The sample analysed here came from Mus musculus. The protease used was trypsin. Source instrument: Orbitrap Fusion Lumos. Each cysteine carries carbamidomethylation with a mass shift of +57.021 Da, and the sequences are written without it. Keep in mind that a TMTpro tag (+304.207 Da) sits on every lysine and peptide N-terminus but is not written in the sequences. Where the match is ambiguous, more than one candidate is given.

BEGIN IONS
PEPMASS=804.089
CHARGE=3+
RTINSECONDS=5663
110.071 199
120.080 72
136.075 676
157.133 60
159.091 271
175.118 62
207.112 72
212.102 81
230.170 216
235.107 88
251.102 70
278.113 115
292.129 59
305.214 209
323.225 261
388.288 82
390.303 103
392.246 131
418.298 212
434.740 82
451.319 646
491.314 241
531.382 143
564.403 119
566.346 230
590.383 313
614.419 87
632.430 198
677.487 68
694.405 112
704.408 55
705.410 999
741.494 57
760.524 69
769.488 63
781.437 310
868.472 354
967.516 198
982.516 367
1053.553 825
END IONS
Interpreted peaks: imm(Y) (136.08) | imm(W) (159.09) | AY-28 internal (207.11) | AY internal (235.11) | YN internal (278.11) | YAG internal (292.13) | intact tag (305.21) | b1 (392.25) | y1 (451.32) | b2 (491.31) | y2 (566.35) | b3 (590.38) | y3 (694.41) | b4 (705.41) | y4 (781.44) | b5 (868.47) | y5 (967.52) | b6 (982.52) | b7 (1053.55)
Proposed sequence: SVVDYNAYAGVWSQDK - 99%
Modified residues: only the fixed ones | Formula: C97[13C]14H166N22[15N]4O33 | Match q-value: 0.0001 | Source protein: YTH domain-containing family protein 3 (Ythdf3, Q8BYK6) | Organism: Mus musculus | Precursor neutral mass: 2409.245 Da | Order taken from the database: Y8-V11